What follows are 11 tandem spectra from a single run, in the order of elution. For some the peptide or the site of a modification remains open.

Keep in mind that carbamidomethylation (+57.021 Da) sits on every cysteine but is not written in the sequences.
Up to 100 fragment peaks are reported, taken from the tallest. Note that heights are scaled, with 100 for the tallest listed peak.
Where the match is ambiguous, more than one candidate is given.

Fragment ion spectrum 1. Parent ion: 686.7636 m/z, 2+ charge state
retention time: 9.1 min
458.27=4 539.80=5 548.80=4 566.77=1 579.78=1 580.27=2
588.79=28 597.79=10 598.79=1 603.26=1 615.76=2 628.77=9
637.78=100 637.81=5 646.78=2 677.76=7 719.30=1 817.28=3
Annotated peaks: none
Likeliest peptide: unassigned

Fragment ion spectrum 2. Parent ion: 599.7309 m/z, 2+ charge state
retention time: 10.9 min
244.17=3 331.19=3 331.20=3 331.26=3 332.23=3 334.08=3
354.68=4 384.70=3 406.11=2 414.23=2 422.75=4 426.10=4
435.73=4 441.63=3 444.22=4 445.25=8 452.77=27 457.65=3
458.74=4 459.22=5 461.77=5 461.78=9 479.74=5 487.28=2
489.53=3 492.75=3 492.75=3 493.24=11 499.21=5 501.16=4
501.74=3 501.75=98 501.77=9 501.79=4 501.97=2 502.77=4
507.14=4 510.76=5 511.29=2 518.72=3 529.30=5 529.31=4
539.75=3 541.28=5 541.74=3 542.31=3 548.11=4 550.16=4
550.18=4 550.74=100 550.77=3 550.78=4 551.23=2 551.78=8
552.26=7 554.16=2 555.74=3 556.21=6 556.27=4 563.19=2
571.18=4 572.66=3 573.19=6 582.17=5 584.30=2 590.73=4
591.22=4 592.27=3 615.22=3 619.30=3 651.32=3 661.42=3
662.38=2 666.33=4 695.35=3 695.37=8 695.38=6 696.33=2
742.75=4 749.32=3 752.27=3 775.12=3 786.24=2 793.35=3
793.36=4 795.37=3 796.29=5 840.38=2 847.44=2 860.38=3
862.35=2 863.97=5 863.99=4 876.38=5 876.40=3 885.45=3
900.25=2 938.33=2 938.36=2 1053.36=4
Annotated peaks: y2 (244.17); y3 (331.20); b3 (406.11); y4-18 (414.23); y5-18 (511.29); y5 (529.30); p-98(2+) (550.74); y9(2+) (556.21); p-18(2+) (590.73); p-17(2+) (591.22); y7-98 (695.38); y7 (793.35); y8-98 (876.38)
Likeliest peptide: SHT[+79.9663]PS[+79.9663]PTSPK (prob. 0.60); alternatively S[+79.9663]HTPS[+79.9663]PTSPK (prob. 0.30)
The site of the modification is ambiguous.
Protein match: Adenylyl cyclase-associated protein 2 (CAP2, P40123)
Organism: Homo sapiens

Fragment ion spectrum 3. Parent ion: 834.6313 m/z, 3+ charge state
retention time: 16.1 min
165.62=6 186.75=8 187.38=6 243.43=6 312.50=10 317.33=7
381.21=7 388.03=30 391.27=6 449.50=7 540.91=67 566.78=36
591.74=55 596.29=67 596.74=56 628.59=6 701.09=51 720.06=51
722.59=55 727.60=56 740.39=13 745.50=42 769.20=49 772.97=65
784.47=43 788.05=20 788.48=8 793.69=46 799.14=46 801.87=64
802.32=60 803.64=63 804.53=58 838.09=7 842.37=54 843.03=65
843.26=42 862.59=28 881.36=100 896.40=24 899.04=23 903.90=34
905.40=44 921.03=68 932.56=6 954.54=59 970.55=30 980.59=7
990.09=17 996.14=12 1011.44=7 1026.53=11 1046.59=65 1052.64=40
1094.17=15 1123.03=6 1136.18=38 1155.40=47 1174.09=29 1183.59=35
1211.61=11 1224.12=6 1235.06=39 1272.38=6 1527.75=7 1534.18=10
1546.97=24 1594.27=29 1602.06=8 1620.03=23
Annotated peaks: none
Likeliest peptide: no reliable match

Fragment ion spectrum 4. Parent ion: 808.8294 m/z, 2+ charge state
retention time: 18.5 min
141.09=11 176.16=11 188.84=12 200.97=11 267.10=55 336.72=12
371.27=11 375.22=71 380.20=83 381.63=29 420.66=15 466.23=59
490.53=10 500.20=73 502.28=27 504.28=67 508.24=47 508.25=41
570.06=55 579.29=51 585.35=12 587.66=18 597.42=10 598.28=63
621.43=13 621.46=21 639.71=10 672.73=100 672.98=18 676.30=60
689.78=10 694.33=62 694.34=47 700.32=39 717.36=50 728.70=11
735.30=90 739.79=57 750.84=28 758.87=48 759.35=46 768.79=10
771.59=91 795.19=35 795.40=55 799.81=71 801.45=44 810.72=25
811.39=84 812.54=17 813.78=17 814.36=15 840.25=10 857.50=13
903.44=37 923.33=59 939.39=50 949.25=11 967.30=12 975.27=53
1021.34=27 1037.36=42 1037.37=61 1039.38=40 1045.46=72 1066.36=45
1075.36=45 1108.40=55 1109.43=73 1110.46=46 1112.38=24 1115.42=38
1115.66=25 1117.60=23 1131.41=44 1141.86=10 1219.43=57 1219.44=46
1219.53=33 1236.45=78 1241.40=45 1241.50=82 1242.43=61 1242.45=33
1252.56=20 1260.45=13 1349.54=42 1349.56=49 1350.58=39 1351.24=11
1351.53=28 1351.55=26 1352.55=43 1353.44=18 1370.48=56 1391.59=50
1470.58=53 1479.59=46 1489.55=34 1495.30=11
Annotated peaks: none
Likeliest peptide: unidentified

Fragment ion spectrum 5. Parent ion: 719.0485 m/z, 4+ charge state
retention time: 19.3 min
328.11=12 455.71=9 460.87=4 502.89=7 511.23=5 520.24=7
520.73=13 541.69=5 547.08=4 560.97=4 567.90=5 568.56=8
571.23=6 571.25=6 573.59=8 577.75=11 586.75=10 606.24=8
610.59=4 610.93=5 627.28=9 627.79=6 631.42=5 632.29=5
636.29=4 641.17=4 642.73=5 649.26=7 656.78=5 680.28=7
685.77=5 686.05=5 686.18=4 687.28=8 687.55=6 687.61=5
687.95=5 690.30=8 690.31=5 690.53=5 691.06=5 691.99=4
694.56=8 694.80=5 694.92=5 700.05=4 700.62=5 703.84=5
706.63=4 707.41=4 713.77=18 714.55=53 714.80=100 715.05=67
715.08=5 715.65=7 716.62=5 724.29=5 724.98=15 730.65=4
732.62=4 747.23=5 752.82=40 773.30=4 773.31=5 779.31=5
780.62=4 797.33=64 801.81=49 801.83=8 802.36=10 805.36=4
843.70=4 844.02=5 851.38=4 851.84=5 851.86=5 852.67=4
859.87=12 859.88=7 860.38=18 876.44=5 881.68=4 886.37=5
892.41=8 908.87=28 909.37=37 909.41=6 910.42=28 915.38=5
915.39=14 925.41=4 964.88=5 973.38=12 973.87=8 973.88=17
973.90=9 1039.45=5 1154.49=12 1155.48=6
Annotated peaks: none
Likeliest peptide: unknown

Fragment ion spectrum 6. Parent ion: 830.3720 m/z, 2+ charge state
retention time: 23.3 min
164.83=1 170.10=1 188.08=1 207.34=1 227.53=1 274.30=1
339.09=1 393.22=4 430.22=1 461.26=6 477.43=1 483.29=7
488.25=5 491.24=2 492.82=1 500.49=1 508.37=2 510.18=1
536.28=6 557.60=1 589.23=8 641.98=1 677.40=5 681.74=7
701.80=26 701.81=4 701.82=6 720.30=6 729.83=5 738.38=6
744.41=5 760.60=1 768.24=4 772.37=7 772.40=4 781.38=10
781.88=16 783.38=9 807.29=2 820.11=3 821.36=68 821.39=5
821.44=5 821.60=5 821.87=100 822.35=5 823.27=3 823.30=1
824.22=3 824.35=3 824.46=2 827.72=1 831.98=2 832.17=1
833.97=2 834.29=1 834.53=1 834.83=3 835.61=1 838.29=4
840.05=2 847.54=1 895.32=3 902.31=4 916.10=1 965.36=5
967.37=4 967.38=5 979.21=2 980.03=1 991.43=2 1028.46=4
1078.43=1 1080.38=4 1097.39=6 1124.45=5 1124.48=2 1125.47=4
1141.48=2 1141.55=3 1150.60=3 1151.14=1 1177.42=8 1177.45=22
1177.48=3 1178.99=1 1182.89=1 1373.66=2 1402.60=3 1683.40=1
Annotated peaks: b4 (483.29); y9(2+) (589.23); y11(2+) (701.80); p-98(2+) (781.38); p-98(2+) 13C (781.88); p-18(2+) (821.36); p-17(2+) (821.87); y7 (965.36); b8-18 (991.43); y8 (1080.38); b9 (1124.48); y9 (1177.45); y11 (1402.60)
Likeliest peptide: EKPKPDAY[+79.9663]DMMVR (prob. 0.90)
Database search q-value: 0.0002
Protein match: Nucleolar protein 14 (NOP14, P78316)
Organism: Homo sapiens

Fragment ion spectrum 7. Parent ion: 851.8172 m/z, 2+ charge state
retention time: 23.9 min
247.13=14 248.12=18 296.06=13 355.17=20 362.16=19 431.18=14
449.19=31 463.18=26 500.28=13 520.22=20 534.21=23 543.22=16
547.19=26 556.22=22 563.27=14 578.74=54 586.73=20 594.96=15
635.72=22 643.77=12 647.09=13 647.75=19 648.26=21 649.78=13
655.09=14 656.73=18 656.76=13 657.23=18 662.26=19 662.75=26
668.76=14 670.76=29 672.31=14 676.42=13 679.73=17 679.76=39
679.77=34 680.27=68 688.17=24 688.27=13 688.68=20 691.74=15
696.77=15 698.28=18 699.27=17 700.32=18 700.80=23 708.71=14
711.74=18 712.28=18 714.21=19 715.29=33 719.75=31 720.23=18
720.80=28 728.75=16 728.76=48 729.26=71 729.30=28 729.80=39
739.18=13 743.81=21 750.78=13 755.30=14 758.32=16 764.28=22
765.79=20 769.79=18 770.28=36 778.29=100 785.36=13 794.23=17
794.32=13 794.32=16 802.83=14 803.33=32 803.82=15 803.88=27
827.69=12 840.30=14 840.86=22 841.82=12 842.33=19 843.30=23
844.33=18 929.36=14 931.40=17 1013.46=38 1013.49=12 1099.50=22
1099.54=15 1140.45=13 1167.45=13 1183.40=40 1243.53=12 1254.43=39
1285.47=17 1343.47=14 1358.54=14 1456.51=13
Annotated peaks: y2 (247.13); y3 (362.16); y4-18 (431.18); y4 (449.19); y5 (520.22); b10-98(2+) (543.22); b11-98(2+) (578.74); b6 (672.31); b13-98(2+) (679.77); b13-18(2+) (719.75); b13-17(2+) (720.23); b13(2+) (728.76); b13(2+) 13C (729.26); b14-98(2+) (729.30); b14-98(2+) 13C (729.80); b14-17(2+) (769.79); b14(2+) (778.29); p-98(2+) (802.83); p-17(2+) (843.30); b10 (1183.40); b11 (1254.43); b13-98 (1358.54); b13 (1456.51)
Likeliest peptide: GSNYHLS[+79.9663]DNDASDVE (prob. 0.90)
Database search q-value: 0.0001
Protein match: Proton myo-inositol cotransporter (SLC2A13, Q96QE2)
Organism: Homo sapiens

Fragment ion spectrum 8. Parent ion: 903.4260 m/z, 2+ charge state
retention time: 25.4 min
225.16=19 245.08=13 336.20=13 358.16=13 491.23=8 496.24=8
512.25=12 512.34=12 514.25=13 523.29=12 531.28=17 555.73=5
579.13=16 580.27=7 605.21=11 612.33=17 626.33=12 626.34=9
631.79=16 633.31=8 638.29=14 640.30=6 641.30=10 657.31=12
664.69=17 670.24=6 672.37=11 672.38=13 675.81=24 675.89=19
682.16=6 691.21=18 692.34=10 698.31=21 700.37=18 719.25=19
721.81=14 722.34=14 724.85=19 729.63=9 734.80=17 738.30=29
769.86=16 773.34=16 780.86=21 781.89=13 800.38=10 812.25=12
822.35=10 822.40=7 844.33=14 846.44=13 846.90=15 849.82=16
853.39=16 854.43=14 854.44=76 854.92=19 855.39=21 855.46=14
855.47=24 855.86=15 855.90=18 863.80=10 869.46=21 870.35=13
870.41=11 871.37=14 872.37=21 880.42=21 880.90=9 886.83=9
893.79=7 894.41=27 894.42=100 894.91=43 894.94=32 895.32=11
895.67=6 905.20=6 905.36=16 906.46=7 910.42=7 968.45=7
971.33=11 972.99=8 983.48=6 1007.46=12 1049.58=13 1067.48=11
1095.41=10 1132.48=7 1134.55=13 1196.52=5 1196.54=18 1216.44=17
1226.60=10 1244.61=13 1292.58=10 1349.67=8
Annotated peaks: b2 (245.08); b3 (358.16); b5-18 (496.24); b5 (514.25); y13-98(2+) (626.33); y12-17(2+) (638.29); y6 (672.37); b7-18 (722.34); y14(2+) (724.85); y7-17 (822.35); p-98(2+) (854.44); y9-98 (869.46); p-18(2+) (894.42); p-17(2+) (894.91); y8 (910.42); y12 (1292.58)
Likeliest peptide: EDLVGPEVGAS[+79.9663]PQSGRK (prob. 0.85)
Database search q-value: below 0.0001
Protein match: Ras-specific guanine nucleotide-releasing factor RalGPS2 (RALGPS2, Q86X27)
Organism: Homo sapiens

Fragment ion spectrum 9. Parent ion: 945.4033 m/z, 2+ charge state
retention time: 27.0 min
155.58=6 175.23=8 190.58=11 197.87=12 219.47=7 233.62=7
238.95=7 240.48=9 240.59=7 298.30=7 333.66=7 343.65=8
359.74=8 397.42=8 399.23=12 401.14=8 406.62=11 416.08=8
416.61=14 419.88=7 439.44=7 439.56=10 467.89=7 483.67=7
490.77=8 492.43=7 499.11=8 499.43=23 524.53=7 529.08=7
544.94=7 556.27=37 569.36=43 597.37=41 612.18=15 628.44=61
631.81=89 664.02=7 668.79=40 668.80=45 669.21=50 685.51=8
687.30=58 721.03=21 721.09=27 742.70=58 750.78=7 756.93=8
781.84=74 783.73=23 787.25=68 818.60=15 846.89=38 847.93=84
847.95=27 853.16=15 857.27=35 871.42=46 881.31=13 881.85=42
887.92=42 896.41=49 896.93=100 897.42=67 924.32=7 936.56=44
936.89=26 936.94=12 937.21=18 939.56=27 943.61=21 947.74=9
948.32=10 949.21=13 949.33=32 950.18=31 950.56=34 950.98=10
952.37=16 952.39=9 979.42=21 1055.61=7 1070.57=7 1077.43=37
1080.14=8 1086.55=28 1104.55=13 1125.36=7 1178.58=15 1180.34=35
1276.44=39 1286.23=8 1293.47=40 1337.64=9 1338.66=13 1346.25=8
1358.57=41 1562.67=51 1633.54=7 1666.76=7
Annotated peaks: y5 (597.37); b7 (787.25); p-98(2+) (896.41); y8 (936.56); p-17(2+) (936.89); b8-17 (937.21); b10 (1180.34)
Likeliest peptide: S[+79.9663]DDSKSSS[+79.9663]PELVTHLK (prob. 0.45); alternatively S[+79.9663]DDSKS[+79.9663]SSPELVTHLK (prob. 0.15); alternatively S[+79.9663]DDS[+79.9663]KSSSPELVTHLK (prob. 0.10); alternatively S[+79.9663]DDSKSS[+79.9663]SPELVTHLK (prob. 0.05)
The site of the modification is ambiguous.

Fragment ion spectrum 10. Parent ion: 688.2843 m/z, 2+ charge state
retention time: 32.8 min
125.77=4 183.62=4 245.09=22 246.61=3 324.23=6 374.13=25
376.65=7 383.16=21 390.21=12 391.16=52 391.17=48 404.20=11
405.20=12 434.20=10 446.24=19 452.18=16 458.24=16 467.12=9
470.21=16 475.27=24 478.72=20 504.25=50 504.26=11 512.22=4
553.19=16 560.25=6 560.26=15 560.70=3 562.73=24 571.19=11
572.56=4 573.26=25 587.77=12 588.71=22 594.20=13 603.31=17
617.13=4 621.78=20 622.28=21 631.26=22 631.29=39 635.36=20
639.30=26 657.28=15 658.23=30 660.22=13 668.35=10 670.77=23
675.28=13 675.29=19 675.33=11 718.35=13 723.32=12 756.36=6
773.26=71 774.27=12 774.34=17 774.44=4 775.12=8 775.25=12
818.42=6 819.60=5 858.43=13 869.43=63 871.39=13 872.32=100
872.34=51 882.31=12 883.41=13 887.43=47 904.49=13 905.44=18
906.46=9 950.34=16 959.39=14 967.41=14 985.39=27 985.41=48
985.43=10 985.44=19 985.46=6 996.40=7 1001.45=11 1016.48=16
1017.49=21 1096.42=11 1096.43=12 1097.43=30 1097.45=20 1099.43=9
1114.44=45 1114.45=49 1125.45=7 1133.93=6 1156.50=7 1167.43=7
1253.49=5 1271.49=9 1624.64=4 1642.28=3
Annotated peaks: b2-17 (245.09); b3-17 (374.13); b3 (391.16); y3 (404.20); int(DSS[+79.9663]P) (467.12); b4 (504.25); y4-18 (553.19); y5-98 (560.25); b5 (603.31); y10(2+) (631.26); p-98(2+) (639.30); y5 (658.23); y6-98 (675.28); b6 (718.35); y6 (773.26); y7-98 (774.34); y7 (872.32); y8-98 (887.43); y8-18 (967.41); y8 (985.41); y9-98 (1016.48); y9-18 (1096.43); y9-17 (1097.43); y9 (1114.45)
Likeliest peptide: NFELVDSS[+79.9663]PCK (prob. 0.95); alternatively NFELVDS[+79.9663]SPCK (prob. 0.05)
The site of the modification is ambiguous.
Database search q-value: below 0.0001
Protein match: Serine/threonine-protein kinase greatwall (MASTL, Q96GX5)
Organism: Homo sapiens

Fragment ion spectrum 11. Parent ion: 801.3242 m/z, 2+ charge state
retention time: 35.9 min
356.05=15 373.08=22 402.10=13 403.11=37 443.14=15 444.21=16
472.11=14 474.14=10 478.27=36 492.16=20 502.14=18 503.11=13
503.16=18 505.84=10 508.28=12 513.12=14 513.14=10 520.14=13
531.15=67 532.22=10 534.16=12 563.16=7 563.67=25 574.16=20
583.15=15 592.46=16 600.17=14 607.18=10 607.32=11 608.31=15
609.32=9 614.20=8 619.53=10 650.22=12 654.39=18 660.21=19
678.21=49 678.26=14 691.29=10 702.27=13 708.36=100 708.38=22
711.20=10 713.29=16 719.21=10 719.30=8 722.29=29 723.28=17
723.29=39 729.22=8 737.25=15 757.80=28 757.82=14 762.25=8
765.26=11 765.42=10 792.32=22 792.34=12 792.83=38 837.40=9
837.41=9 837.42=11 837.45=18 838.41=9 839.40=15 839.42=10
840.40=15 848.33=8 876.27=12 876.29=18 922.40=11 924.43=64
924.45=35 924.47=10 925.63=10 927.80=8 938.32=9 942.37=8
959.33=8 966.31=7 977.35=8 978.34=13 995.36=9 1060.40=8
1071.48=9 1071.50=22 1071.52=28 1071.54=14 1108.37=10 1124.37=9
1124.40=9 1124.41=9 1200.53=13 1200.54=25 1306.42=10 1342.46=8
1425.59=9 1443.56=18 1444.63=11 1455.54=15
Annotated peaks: b3 (402.10); y4 (478.27); b4-18 (513.14); b4 (531.15); int(Y[+79.9663]EFS) (607.18); a5 (650.22); b5-18 (660.21); b5 (678.21); y6 (708.36); y11-18(2+) (713.29); y11(2+) (722.29); a6 (737.25); y12(2+) (757.80); b6 (765.26); p-18(2+) (792.32); y7 (837.40); b7-18 (876.27); y8 (924.43); y9 (1071.50); b9 (1124.40); y10 (1200.54); b11 (1342.46); y11-18 (1425.59); y11 (1443.56); b12 (1455.54)
Likeliest peptide: SAY[+79.9663]EFSETESMLK (prob. 0.99)
Protein match: Leukotriene A-4 hydrolase (LTA4H, P09960)
Organism: Homo sapiens

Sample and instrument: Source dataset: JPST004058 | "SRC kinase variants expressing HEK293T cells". The sample comes from Homo sapiens. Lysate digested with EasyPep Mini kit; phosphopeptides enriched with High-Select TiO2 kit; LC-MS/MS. Recorded for this sample: strain: HEK293T; material: cell lysate; extract: TiO2 phosphopeptide enrichment. The proteins were cleaved with trypsin.